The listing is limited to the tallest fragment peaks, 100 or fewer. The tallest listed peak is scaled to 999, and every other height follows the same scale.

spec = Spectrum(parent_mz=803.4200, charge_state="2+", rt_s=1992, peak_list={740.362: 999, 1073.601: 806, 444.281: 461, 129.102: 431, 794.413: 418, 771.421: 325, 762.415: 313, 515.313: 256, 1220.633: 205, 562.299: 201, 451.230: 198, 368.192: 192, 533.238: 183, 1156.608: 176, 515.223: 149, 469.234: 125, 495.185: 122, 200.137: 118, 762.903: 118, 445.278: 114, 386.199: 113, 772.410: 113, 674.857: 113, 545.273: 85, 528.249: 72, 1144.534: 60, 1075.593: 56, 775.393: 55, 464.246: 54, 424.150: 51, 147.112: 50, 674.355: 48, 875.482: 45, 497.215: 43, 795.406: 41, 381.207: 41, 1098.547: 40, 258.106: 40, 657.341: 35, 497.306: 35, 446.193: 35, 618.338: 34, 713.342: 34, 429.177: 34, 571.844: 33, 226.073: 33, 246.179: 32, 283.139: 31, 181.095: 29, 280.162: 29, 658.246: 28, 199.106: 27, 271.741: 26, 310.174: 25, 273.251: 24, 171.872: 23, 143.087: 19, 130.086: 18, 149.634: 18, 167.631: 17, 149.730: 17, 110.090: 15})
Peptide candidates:
1) EGAKM[Oxidation]PTNFVAPTVK, probability 0.99
Modifications: oxidation on M5
Molecular formula: C71H116N18O22S
Theoretical neutral mass: 1604.8232 Da
Precursor mass error: +1.4 ppm
Intensity explained: 52%
Organism: Homo sapiens
Measured neutral mass: 1604.825 Da
What each peak is: 1073.601: y10, 444.281: y4, 129.102: y1-H2O, 794.413: prec-H2O^2, 515.313: y5, 1220.633: y11, 368.192: b4-H2O, 533.238: b5, 515.223: b5-H2O, 469.234: b5-CH4SO, 200.137: int. AK, 386.199: b4, 674.857: y12^2, 1144.534: b11-H2O, 147.112: y1, 875.482: y8, 1098.547: b11-CH4SO, 258.106: b3, 497.306: y5-H2O, 713.342: b7-H2O, 246.179: y2, 181.095: int. PT-H2O, 199.106: int. PT, 130.086: y1-NH3

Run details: The sample was prepared from Homo sapiens. Proteins were digested with trypsin. For these spectra the fragmentation method was HCD.